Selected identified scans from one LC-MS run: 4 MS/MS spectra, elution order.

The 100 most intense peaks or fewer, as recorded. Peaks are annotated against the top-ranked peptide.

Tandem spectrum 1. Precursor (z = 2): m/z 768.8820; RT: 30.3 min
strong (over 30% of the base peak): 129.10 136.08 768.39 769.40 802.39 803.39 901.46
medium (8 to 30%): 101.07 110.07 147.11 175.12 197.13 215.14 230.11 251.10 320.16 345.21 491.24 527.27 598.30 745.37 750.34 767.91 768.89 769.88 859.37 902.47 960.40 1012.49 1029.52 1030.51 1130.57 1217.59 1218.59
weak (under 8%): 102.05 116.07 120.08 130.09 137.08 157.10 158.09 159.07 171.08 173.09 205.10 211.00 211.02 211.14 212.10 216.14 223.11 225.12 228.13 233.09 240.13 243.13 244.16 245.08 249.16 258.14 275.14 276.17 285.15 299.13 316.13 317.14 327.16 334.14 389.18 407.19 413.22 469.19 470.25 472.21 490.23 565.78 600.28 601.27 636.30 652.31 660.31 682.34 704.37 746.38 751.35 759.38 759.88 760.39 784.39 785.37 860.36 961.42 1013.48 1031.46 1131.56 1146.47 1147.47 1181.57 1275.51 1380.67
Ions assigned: [(802.39, "y8"), (136.08, "imm Y"), (901.46, "y9"), (129.10, "a2"), (803.39, "y8 isotope"), (1029.52, "y10"), (598.30, "y6"), (175.12, "y1"), (1130.57, "y11"), (527.27, "y5"), (1217.59, "y12"), (745.37, "y7"), (902.47, "y9 isotope"), (110.07, "imm H"), (320.16, "b3"), (230.11, "int. TQ"), (251.10, "int. YS"), (101.07, "imm Q"), (1012.49, "y10-NH3"), (1218.59, "y12 isotope"), (157.10, "b2"), (1380.67, "y13"), (759.88, "p-H2O(2+)"), (212.10, "int. TQ-H2O"), (223.11, "int. YS-CO"), (120.08, "imm F"), (636.30, "b6"), (137.08, "imm Y isotope"), (785.37, "y8-NH3"), (746.38, "y7 isotope"), (299.13, "int. STQ-H2O"), (490.23, "b5-H2O"), (470.25, "y4"), (389.18, "b4-H2O"), (276.17, "y2"), (407.19, "b4"), (565.78, "y11(2+)"), (228.13, "int. QV"), (317.14, "int. STQ"), (233.09, "int. YS-H2O"), (1013.48, "y10-NH3 isotope"), (760.39, "p-H2O(2+) isotope"), (285.15, "int. QVG"), (158.09, "y1-NH3"), (784.39, "y8-H2O"), (413.22, "y3")]
Candidate: GVYSTQVGFAGGHTR, firm, 99%

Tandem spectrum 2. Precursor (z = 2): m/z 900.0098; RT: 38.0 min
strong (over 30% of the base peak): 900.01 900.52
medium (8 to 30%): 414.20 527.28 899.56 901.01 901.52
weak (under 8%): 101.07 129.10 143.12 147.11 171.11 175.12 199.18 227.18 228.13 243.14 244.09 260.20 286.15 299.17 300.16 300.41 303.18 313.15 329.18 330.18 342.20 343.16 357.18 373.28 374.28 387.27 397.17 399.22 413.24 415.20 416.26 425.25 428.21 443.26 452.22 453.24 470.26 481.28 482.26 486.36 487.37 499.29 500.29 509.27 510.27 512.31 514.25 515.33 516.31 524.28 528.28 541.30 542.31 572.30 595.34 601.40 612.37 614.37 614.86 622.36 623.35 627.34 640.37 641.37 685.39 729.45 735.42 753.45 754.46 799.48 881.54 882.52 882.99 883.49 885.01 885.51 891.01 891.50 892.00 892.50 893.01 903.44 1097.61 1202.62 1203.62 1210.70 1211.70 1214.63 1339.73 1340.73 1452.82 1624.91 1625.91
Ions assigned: [(900.52, "p(2+) isotope"), (900.01, "p(2+)"), (891.50, "p-NH3(2+)"), (892.00, "p-NH3(2+) isotope"), (175.12, "y1"), (891.01, "p-H2O(2+)"), (892.50, "p-NH3(2+) 2nd isotope"), (357.18, "int. ELN"), (443.26, "b4"), (416.26, "y3"), (614.37, "y10(2+)"), (1339.73, "y11-NH3"), (1097.61, "y9-NH3"), (572.30, "b5"), (1340.73, "y11-NH3 isotope"), (101.07, "imm Q"), (330.18, "b3"), (425.25, "b4-H2O"), (1624.91, "b14"), (685.39, "b6"), (799.48, "y13(2+)"), (893.01, "p-NH3(2+) 3rd isotope"), (313.15, "b3-NH3"), (1625.91, "b14 isotope"), (1210.70, "y10-NH3"), (881.54, "y7-NH3"), (515.33, "y4"), (1211.70, "y10-NH3 isotope"), (735.42, "y12(2+)"), (1452.82, "y12-NH3"), (303.18, "y2")]
Candidate: NSKIEISELNRVIQR, firm, 99%

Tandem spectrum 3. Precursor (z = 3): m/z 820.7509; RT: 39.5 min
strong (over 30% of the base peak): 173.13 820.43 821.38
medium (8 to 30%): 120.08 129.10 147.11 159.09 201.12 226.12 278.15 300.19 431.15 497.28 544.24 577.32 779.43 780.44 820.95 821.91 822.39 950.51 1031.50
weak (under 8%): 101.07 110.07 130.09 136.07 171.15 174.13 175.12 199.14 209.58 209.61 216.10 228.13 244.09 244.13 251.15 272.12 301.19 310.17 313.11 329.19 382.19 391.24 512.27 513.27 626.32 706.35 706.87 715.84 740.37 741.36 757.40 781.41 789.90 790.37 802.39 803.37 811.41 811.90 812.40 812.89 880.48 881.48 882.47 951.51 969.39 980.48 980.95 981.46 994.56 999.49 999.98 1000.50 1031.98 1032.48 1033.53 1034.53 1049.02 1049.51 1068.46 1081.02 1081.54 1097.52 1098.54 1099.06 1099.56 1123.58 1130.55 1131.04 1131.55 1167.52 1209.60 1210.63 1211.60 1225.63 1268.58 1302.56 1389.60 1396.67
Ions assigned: [(173.13, "a2"), (201.12, "b2"), (950.51, "y9"), (300.19, "b3"), (497.28, "y5"), (226.12, "int. APG"), (1031.50, "y18(2+)"), (175.12, "y1"), (951.51, "y9 isotope"), (740.37, "y7"), (136.07, "imm Y"), (329.19, "y3"), (1097.52, "y10"), (174.13, "a2 isotope"), (1081.02, "y19(2+)"), (1225.63, "y11"), (626.32, "y6"), (980.95, "y17(2+)"), (1130.55, "y20(2+)")]
Candidate: SIVVTNYEESIKM[+15.9949]PINEPAPGR, good, 90%

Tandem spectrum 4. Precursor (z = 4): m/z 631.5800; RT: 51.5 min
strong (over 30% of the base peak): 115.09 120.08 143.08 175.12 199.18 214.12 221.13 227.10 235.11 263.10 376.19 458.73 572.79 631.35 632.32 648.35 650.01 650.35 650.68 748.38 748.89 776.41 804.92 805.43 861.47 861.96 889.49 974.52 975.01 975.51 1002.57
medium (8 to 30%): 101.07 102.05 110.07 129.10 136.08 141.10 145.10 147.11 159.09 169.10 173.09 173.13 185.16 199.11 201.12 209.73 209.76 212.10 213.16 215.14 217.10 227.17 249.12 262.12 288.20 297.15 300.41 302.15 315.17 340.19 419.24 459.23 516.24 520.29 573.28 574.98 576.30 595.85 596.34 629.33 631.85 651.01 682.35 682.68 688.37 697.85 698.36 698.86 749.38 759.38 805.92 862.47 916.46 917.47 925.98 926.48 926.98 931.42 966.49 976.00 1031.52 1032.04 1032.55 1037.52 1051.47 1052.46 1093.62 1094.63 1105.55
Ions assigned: [(974.52, "y17(2+)"), (120.08, "imm F"), (975.01, "y17(2+) isotope"), (650.35, "y17(3+) isotope"), (143.08, "b2"), (650.01, "y17(3+)"), (115.09, "a2"), (458.73, "y8(2+)"), (748.38, "y13(2+)"), (975.51, "y17(2+) 2nd isotope"), (748.89, "y13(2+) isotope"), (861.47, "y15(2+)"), (861.96, "y15(2+) isotope"), (650.68, "y17(3+) 2nd isotope"), (804.92, "y14(2+)"), (175.12, "y1"), (572.79, "y10(2+)"), (214.12, "b3"), (805.43, "y14(2+) isotope"), (698.36, "y12(2+) isotope"), (629.33, "y11(2+)"), (916.46, "y8"), (340.19, "int. PEL"), (1031.52, "y18(2+)"), (925.98, "y16(2+)"), (862.47, "y15(2+) 2nd isotope"), (459.23, "y8(2+) isotope"), (651.01, "y17(3+) 3rd isotope"), (926.48, "y16(2+) isotope"), (573.28, "y10(2+) isotope"), (697.85, "y12(2+)"), (917.47, "y8 isotope"), (926.98, "y16(2+) 2nd isotope"), (110.07, "imm H"), (297.15, "b4-H2O"), (102.05, "imm E"), (516.24, "y9(2+)"), (315.17, "b4"), (698.86, "y12(2+) 2nd isotope"), (1037.52, "b20-H2O(2+)")]
Candidate: AAATFNPELITHILDGSPENTRR, firm, 99%

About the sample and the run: Species sampled: Mus musculus. Recorded for this sample: material: primary hepatocytes; genotype: overexpression of human CHCHD2 (adenovirus); extract: co-immunoprecipitation eluate. Proteolysis: trypsin. Spectra from Q Exactive HF.